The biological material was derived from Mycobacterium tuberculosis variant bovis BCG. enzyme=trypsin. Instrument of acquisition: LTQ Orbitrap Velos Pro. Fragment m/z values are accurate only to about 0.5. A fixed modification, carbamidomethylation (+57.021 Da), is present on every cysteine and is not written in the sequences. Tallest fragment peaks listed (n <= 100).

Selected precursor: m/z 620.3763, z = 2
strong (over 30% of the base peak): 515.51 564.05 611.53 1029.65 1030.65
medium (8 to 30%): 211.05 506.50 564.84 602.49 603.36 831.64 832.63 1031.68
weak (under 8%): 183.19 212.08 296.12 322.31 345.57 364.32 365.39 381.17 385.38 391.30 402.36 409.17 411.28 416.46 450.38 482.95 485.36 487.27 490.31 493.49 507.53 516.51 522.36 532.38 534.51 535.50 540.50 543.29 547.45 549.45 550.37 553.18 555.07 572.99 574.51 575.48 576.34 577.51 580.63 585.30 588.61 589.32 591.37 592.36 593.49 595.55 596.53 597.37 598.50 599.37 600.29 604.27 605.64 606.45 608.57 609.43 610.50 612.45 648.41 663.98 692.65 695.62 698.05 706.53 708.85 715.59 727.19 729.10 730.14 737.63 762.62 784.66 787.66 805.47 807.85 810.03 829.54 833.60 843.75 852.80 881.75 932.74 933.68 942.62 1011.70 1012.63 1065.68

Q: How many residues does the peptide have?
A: 11 residues.

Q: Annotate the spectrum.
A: a2 (183.19) | b2 (211.05) | b4 (409.17) | y7^2+ (416.46) | b5 or y9-H2O^2+ (506.50) | y9^2+ (515.51) | y4 (534.51) | y10^2+ (564.05) | a6 (591.37) | y5-H2O (603.36) | y5-H2O M+1 (604.27) | precursor-H2O^2+ (611.53) | y7 (831.64) | y7 M+1 (832.63) | y9-H2O (1011.70) | y9 (1029.65) | y9 M+1 (1030.65)

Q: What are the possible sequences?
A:
  LPPTPISVIFR, probability 0.99

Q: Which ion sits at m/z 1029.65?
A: m/z 1029.65 is identified as y9, representing the last 9 residues (PTPISVIFR), charge 1+.

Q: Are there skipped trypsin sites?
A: The peptide contains none.

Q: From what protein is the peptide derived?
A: Phosphate-binding protein PstS 2 (pstS2, P9WGT9), residues 177 to 187.

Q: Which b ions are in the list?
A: b2 and b4.